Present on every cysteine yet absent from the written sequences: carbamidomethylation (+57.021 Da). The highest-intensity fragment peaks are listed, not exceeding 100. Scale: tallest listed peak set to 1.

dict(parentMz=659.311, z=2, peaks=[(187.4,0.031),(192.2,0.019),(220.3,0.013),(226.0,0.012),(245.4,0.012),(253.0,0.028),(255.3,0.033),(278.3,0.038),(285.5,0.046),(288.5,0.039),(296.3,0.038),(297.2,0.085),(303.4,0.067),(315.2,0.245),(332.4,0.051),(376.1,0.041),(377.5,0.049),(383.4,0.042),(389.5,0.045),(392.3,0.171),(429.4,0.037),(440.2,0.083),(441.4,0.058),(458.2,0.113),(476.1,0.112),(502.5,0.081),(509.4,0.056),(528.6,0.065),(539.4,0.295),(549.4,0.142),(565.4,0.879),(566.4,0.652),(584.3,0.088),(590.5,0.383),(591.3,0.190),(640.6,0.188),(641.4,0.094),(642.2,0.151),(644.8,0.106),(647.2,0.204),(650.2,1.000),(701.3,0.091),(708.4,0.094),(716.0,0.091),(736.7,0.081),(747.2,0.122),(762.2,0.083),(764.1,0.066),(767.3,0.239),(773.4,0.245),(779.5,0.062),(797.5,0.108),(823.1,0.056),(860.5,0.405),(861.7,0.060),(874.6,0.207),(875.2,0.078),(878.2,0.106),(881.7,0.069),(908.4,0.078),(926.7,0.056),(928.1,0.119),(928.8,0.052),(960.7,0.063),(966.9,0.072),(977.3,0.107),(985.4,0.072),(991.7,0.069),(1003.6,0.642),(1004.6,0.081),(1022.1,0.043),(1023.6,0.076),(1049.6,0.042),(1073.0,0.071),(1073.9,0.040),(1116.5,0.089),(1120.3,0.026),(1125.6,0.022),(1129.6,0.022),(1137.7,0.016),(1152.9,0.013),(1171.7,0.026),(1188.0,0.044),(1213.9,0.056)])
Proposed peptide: NSLE[Methyl]SYAFNMK (90%)
Explained intensity: 39% | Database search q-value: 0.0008 | Organism: Homo sapiens | Measured neutral mass: 1316.607 Da | Order not fixed by the main ion series: N1-S2
Peak assignments:
y_2: 278.3
y_3: 392.3
y_4: 539.4
y_6: 773.4
y_7: 860.5
y_8: 1003.6
y_8(2+): 502.5
y_9: 1116.5
b_3: 315.2
b_4: 458.2
b_6: 708.4
b_7: 779.5
b_8: 926.7
b_10: 1171.7
y_8-H2O: 985.4
b_3-H2O: 297.2
b_4-H2O: 440.2
b_8-H2O: 908.4
b_9-NH3: 1023.6
parent-H2O(2+): 650.2
y_8 13C: 1004.6

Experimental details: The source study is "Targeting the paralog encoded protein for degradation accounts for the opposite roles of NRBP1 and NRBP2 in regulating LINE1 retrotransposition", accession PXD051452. Sample source (organism): Homo sapiens. The study asks how the paralogous pseudokinases NRBP1 and NRBP2 regulate LINE1 retrotransposition. Endogenous NRBP1/2 was immunoprecipitated from MCF-7 cells with an antibody recognising both proteins and compared with a normal rabbit IgG control, in three replicates, to define the interactome. CHAPS lysis, anti-NRBP1/2 or IgG immunoprecipitation on Protein G Dynabeads, 4–12% Bis-Tris gel, in-gel trypsin digestion; nanoLC C18 on LTQ Orbitrap XL (TOP5) or Orbitrap Elite (TOP25), data-dependent acquisition. Conditions of this sample: strain: MCF-7; material: cells; extract: immunoprecipitate, in-gel trypsin digest. The sample was digested using trypsin. Fragment m/z values are accurate only to about 0.5.